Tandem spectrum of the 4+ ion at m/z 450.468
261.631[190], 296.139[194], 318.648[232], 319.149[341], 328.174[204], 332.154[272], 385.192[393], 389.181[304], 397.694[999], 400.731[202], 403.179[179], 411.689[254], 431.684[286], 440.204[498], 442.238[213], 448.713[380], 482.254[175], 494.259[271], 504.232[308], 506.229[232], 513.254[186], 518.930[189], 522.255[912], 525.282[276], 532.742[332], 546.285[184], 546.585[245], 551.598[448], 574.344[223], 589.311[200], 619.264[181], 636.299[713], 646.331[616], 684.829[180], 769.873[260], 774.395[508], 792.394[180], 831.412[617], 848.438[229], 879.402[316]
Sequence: GGGGRHNWGQGFRLGDQ
Assignment confidence: 0.99
Modified residues: none
Matched intensity: 52%
Organism: Mus musculus
Order not shown by the fragments: G1-R5, F12-G15
Fragment assignments: y_7 = 792.394, b_5 = 385.192, b_6 = 522.255, b_6++ = 261.631, b_7 = 636.299, b_7++ = 318.648, b_8++ = 411.689, b_9 = 879.402, b_9++ = 440.204, b_10++ = 504.232, b_11++ = 532.742, b_15+++ = 513.254, b_16+++ = 551.598, y_7-H2O = 774.395, b_7-NH3 = 619.264, b_8-NH3++ = 403.179, b_9-NH3++ = 431.684, a_6 = 494.259, internal GGGR = 328.174, internal RLGD = 442.238

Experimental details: Organism(s): Mus musculus. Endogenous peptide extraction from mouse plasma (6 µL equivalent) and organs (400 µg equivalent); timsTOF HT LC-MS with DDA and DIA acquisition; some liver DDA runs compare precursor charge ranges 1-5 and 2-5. The peptides under study were measured in the absence of a protease digestion step. The spectra were recorded on timsTOF HT.